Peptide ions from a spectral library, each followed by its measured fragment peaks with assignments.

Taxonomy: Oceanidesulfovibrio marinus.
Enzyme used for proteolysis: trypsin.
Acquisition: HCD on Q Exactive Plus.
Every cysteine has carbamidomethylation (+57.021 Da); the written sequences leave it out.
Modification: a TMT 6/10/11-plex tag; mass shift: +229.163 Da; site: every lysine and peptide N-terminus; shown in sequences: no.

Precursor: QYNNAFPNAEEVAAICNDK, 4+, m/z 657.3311
120.081 / 100 [imm F]
376.275 / 71 [y1]
820.416 / 63 [b5]
375.193 / 50
765.377 / 46 [y4]
749.378 / 43 [b4]
967.484 / 42 [b6]
410.711 / 39
605.345 / 35 [y3]
230.170 / 35 [whole tag]
541.225 / 29 [internal-PNAEE]
212.103 / 25 [internal-PN]
415.752 / 25
136.076 / 24 [imm Y]
491.303 / 23 [y2]
412.182 / 23 [internal-PNAE]
283.140 / 20 [internal-PNA]
133.043 / 20 [imm C(cam)]
358.228 / 17 [b1]
949.499 / 16 [y6]
366.679 / 16
429.750 / 15
1020.535 / 15 [y7]
383.192 / 15 [y4^2]
433.258 / 15
878.461 / 14 [y5]
635.335 / 13 [b3]
722.370 / 12
908.452 / 12
640.293 / 12 [internal-PNAEEV]
562.340 / 12
792.421 / 11 [a5]
782.368 / 11
352.682 / 10
748.348 / 10 [y4-NH3]
711.330 / 10
495.270 / 10
809.387 / 10
608.323 / 9
248.181 / 9
647.270 / 8
521.292 / 8 [b2]
175.119 / 8
447.312 / 8
646.326 / 7
259.093 / 7 [internal-EE]
701.459 / 6
228.134 / 6
745.451 / 6
524.199 / 6
1119.605 / 6 [y8]
939.486 / 6 [a6]
530.787 / 5
623.271 / 5
110.072 / 5
700.456 / 5
1248.648 / 5 [y9]
581.368 / 5
275.081 / 5 [internal-CN]
184.108 / 4 [internal-PN-CO]
454.732 / 4
489.359 / 4
593.374 / 4
157.133 / 4
313.244 / 4
374.679 / 4 [y4-NH3^2]
384.188 / 4
103.055 / 4
1156.612 / 4
395.156 / 4
505.319 / 4
591.368 / 4
101.071 / 4 [imm Q]
761.441 / 4
102.055 / 4 [imm E]
182.081 / 4
183.113 / 4
330.270 / 4
551.245 / 4
490.774 / 3
688.293 / 3
215.139 / 3
520.329 / 3
674.411 / 3
274.121 / 3 [internal-IC]
439.734 / 3 [y5^2]
580.365 / 3
1106.590 / 3
764.366 / 3
433.295 / 3
158.092 / 3 [internal-NA-CO]
186.087 / 3 [internal-NA]
356.169 / 3
819.414 / 3
473.330 / 3
830.416 / 3 [y13^2]
745.839 / 3
546.381 / 3
1155.601 / 3
513.232 / 3
Assignment confidence: 99%